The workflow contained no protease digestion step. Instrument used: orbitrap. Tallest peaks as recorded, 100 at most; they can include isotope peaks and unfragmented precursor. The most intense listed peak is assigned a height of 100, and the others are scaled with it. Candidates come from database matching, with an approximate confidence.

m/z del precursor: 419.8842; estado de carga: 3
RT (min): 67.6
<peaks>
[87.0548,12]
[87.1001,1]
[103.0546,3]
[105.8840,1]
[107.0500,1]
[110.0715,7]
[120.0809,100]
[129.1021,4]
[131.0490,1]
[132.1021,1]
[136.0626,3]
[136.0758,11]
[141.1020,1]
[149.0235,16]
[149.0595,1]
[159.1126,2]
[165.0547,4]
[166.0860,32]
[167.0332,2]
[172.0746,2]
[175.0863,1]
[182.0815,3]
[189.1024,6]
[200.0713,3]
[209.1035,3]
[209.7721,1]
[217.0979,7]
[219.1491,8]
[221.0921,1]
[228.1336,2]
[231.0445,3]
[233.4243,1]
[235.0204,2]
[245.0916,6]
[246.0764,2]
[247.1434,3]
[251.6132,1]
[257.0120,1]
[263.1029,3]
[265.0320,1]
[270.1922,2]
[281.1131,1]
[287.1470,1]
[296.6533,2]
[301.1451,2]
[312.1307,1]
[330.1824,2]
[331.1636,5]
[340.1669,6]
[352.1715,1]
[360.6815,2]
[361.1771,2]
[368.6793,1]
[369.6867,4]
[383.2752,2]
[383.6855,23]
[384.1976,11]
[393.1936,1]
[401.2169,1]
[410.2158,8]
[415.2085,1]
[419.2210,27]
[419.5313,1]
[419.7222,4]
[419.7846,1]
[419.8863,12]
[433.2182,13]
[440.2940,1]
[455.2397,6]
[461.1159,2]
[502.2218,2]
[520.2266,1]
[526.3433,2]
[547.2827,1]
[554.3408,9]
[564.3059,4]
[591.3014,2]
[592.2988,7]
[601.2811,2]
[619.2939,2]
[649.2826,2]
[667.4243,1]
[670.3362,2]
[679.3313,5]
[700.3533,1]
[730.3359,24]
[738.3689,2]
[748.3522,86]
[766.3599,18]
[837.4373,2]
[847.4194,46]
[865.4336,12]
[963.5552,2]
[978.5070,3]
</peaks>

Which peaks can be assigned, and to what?
166.0860: y1 +F, 247.1434: b2 +VF, 384.1976: b3 +H, 455.2397: b4 +A, 592.2988: b5 +H, 296.6533: b5++, 679.3313: b6 +S, 340.1669: b6++, 766.3599: b7 +S, 383.6855: b7++, 865.4336: b8 +V, 433.2182: b8++, 978.5070: b9 +L, 263.1029: y2-NH3, 393.1936: y7-H2O++, 331.1636: b6-H2O++, 748.3522: b7-H2O, 847.4194: b8-H2O, 219.1491: a2, 564.3059: a5, 738.3689: a7, 837.4373: a8, 419.8863: parent+++, 209.1035: internal HA, 228.1336: internal LN, 312.1307: internal HSS, 87.0548: immonium N, 110.0715: immonium H, 120.0809: immonium F

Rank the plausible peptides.
VFHAHSSVLNF
Conf.: 99%
Could also be: -

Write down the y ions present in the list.
y1.